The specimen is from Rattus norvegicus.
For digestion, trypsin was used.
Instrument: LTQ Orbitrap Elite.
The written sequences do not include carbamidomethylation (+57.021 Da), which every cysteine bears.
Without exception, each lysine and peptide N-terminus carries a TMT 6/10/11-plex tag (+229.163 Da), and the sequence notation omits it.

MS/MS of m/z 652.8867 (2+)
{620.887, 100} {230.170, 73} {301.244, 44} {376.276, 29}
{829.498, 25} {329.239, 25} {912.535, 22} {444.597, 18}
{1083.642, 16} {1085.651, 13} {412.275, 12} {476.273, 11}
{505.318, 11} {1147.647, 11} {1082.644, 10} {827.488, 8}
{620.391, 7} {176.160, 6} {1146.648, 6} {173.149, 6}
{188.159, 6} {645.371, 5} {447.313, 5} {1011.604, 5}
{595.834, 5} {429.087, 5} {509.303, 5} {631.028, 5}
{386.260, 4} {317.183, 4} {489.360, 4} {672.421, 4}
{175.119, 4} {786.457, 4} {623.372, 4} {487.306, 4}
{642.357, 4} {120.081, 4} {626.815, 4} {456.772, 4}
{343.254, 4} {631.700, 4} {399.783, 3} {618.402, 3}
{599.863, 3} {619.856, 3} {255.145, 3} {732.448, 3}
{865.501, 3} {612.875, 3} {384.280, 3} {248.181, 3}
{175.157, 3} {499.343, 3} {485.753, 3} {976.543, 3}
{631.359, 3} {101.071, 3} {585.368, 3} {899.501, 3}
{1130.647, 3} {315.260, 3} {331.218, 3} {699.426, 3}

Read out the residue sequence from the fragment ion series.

For precursor m/z 652.8867 and charge 2+: neutral mass 1303.759 Da.

Series: y; read from: C-terminus; start: water plus a proton (19.018):
y1 376.276: +357.258 = K(+229.16)
y2 505.318: +129.042 = E
y3 618.402: +113.084 = L/I
y4 732.448: +114.046 = N
y5 829.498: +97.050 = P
y6 976.543: +147.045 = M(+15.99)
Difference between MH+ and the last y ion: 328.22 = V with the terminal +229.16

b series, N-terminal residue first, counted from a proton (1.007):
b1 329.239: +328.232 = V with the terminal +229.16
b2 476.273: +147.034 = M(+15.99)

The assignment is VM(+15.99)PNIEK, and calculation gives its mass as 1303.758 Da. Telling L from I takes more than these masses.

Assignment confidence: firm
Ions assigned: 620.887: p-CH4SO 2+, 230.170: tag ion, 301.244: a1, 376.276: y1, 829.498: y5, 329.239: b1, 912.535: y6-CH4SO, 412.275: b2-CH4SO, 476.273: b2, 505.318: y2, 623.372: b4-CH4SO, 487.306: y2-H2O, 618.402: y3, 732.448: y4, 865.501: b6-CH4SO, 976.543: y6